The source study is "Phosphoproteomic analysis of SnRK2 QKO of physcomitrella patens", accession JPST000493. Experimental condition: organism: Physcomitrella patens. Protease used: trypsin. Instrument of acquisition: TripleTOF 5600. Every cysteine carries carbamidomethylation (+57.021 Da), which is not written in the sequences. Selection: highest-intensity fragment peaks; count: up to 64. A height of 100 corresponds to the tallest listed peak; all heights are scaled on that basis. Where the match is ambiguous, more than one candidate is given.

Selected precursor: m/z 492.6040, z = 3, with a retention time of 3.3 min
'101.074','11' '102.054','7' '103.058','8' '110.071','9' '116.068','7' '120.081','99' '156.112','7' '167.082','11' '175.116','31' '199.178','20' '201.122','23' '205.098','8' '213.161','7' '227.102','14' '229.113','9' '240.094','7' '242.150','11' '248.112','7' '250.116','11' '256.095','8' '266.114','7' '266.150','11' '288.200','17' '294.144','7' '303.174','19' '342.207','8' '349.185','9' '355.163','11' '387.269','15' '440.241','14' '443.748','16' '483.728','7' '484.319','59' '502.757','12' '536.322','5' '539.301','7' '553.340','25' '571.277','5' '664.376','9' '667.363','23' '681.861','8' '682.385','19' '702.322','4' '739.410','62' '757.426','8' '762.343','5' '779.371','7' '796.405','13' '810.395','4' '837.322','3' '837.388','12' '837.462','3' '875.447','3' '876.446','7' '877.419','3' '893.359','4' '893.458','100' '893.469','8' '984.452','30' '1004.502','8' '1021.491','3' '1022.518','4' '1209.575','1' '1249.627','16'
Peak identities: 102.054 (imm. E), 110.071 (imm. H), 175.116 (y_1), 199.178 (a_2), 303.174 (y_2), 342.207 (b_3), 355.163 (internal-QPE), 440.241 (y_3), 502.757 (y_8-NH3++), 539.301 (y_4), 667.363 (y_5), 681.861 (y_11++), 779.371 (y_6-NH3), 796.405 (y_6), 875.447 (y_7-H2O), 876.446 (y_7-NH3), 893.458 (y_7), 1004.502 (y_8-NH3), 1249.627 (y_10)
Ranked matches:
  ILDIQPEQVHQR [confident]